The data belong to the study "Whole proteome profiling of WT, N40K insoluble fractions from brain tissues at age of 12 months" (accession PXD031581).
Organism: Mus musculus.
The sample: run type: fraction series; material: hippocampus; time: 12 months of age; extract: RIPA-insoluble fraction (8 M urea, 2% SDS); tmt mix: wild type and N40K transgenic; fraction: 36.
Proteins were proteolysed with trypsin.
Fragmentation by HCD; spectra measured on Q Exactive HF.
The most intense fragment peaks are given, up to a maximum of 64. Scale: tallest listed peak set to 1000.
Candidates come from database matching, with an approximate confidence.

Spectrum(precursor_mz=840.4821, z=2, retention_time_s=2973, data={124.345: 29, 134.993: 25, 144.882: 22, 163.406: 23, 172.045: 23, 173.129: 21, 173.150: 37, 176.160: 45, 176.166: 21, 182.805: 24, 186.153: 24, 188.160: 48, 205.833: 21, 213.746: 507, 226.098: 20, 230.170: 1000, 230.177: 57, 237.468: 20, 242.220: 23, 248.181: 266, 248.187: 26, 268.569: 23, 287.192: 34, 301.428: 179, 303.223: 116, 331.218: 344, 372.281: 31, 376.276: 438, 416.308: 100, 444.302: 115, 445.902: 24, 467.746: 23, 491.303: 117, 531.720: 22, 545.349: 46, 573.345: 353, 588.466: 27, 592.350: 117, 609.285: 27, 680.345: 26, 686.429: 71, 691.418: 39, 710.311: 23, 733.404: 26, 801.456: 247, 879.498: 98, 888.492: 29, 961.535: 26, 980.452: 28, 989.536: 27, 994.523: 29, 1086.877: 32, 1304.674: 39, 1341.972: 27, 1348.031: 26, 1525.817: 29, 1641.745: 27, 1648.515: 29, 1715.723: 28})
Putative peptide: [+229.1629]-TIELN[+0.9840]STVTDK[+229.1629], probability 99%
Mods: a TMT 6/10/11-plex tag on the N-terminus, deamidation on N5 and a TMT 6/10/11-plex tag on K11
Elemental formula: C67[13C]8H128N14[15N]2O26
Intensity explained: 63%
Bond coverage: 10 of 10
From protein: Protein piccolo (Pclo, Q9QYX7)
Location: 1604-1614
Organism: Mus musculus
Observed mass: 1678.950 Da
Residues the ladder does not order: none
Marked peaks:
- y1, 376.276
- y2, 491.303
- y3, 592.350
- y4, 691.418
- y6, 879.498
- y7, 994.523
- b1, 331.218
- b2, 444.302
- b3, 573.345
- b4, 686.429
- b5, 801.456
- b6, 888.492
- b7, 989.536
- b10, 1304.674
- a1, 303.223
- a2, 416.308
- a3, 545.349
- a7, 961.535
- whole tag, 230.170